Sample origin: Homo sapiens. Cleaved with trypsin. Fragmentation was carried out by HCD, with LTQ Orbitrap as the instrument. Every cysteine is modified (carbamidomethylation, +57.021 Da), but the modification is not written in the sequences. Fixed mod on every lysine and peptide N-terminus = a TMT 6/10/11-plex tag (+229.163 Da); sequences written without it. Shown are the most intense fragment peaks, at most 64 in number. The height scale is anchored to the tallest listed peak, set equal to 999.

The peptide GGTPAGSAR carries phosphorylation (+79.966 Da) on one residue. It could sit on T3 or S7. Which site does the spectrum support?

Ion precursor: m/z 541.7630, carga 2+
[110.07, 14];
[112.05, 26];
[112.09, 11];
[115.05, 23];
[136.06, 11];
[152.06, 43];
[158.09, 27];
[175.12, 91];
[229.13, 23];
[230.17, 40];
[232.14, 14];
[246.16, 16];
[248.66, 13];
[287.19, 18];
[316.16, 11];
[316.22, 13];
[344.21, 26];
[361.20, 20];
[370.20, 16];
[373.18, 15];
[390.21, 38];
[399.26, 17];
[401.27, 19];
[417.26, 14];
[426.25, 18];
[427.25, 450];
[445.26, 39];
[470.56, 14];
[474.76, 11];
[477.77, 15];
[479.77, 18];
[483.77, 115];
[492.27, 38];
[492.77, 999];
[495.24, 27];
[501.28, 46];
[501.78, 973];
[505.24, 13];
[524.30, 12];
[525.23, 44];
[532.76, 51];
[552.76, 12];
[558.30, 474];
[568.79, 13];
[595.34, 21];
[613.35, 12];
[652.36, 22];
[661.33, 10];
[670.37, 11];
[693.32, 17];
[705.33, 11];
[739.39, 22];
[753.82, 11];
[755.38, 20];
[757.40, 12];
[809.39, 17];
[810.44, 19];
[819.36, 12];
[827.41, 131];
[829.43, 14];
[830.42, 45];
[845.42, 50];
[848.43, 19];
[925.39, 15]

GGT[Phospho]PAGSAR, modified at T3. Take y(4) at 390.21, b(3) at 525.23 and y(6) at 558.30: this evidence fits T3 and not S7.

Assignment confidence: 99%
Peak labels: Imm-R-NH3 (112.09), y(1)-NH3 (158.09), y(1) (175.12), y(2)-NH3 (229.13), tag ion (230.17), y(2) (246.16), b(1) (287.19), y(3)-NH3 (316.16), a(2) (316.22), b(2) (344.21), y(4)-NH3 (373.18), y(4) (390.21), b(3)-H3PO4 (427.25), precursor-H3PO4^2 (492.77), b(4)-H3PO4 (524.30), b(3) (525.23), precursor-H2O^2 (532.76), y(6) (558.30), b(5)-H3PO4 (595.34), b(6)-H3PO4 (652.36), b(5) (693.32), b(7)-H3PO4 (739.39), b(8)-H3PO4 (810.44), b(7)-H2O (819.36)